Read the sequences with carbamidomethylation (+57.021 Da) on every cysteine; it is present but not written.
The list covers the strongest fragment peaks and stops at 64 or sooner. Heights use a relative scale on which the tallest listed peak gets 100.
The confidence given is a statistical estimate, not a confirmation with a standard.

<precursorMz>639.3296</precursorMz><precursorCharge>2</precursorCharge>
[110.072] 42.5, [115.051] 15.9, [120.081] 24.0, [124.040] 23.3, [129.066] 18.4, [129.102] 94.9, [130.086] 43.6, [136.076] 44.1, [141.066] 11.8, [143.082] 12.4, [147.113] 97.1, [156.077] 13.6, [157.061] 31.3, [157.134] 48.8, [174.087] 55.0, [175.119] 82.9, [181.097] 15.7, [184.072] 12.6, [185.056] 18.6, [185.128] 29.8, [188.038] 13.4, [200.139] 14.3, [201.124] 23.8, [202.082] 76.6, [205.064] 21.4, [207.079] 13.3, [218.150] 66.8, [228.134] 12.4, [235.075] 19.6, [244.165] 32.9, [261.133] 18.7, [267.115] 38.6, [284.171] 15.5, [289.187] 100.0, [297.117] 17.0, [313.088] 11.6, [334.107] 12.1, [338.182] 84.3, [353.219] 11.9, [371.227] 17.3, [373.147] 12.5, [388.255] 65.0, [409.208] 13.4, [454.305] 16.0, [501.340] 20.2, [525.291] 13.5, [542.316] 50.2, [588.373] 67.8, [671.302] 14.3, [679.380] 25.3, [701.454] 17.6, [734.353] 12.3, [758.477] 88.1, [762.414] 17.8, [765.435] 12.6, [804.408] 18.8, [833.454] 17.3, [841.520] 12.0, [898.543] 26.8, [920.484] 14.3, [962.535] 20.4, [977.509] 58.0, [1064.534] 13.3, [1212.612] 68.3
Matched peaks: y1 (147.113); y2 (218.150); y3 (289.187); y4 (388.255); y5 (501.340); y6 (588.373); y7 (701.454); y8 (758.477); y10 (962.535); b2 (202.082); b4 (373.147); y1-H2O (129.102); y1-NH3 (130.086); y2-H2O (200.139); y2-NH3 (201.124); y4-NH3 (371.227); y9-CH4SO (841.520); b2-H2O (184.072); b2-NH3 (185.056); a2 (174.087)
Shortlist:
  NSNGM(+15.99)GLSIVAAK (confidence 0.99)
Formula: C52H92N16O19S; Calculated mass: 1276.6445 Da; Mass error: +0.1 ppm; Bond coverage: 11 of 12; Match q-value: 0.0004; Observed mass: 1276.645 Da

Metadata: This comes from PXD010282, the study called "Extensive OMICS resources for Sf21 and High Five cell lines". Species in the dataset: Spodoptera frugiperda and Trichoplusia ni. Recorded for this sample: strain: Sf21; material: cells; extract: tryptic peptides, high pH reversed-phase prefractionated; method: MaxQuant Andromeda peak list, HCD FTMS. The digesting enzyme was trypsin. Fragments with a clear isotope pattern were recalculated as singly charged ions.